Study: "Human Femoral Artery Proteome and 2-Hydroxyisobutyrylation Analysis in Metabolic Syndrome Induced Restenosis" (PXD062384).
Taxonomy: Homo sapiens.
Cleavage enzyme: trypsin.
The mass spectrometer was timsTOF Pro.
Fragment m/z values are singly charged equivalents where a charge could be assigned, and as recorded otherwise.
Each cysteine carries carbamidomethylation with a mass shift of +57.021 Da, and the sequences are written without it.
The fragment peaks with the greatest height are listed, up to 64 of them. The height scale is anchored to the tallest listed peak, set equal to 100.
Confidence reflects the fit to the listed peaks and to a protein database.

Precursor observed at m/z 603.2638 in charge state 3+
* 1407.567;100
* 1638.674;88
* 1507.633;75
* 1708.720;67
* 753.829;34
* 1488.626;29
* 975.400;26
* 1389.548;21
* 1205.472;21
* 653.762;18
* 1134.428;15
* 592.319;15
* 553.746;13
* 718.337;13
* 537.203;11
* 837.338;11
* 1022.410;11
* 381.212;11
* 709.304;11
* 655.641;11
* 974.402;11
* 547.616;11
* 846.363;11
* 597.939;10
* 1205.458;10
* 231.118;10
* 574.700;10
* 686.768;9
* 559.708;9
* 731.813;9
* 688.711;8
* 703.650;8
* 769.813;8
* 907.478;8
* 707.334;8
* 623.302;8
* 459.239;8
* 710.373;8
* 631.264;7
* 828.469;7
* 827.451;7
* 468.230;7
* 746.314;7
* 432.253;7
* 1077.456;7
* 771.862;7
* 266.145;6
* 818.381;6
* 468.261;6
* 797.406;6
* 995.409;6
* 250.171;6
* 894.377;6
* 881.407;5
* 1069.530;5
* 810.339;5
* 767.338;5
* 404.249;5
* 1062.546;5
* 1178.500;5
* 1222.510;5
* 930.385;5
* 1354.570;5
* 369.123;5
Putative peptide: VAMVTTACHEFFEHE
How sure: near certain
Molecular formula: C79H114N20O25S2
Intensity explained: 36%
Taxon: Homo sapiens
Measured neutral mass: 1806.770 Da
Cleavage: one end was not made by the enzyme
Order not fixed by the main ion series: A2-M3, E10-E15
What each peak is:
- 653.76: y10²⁺
- 753.83: y12²⁺
- 810.34: y13-H2O²⁺
- 837.34: y6
- 974.40: y7
- 1134.43: y8
- 1205.47: y9
- 1389.55: y11-H2O
- 1407.57: y11
- 1488.63: y12-H2O
- 1708.72: y14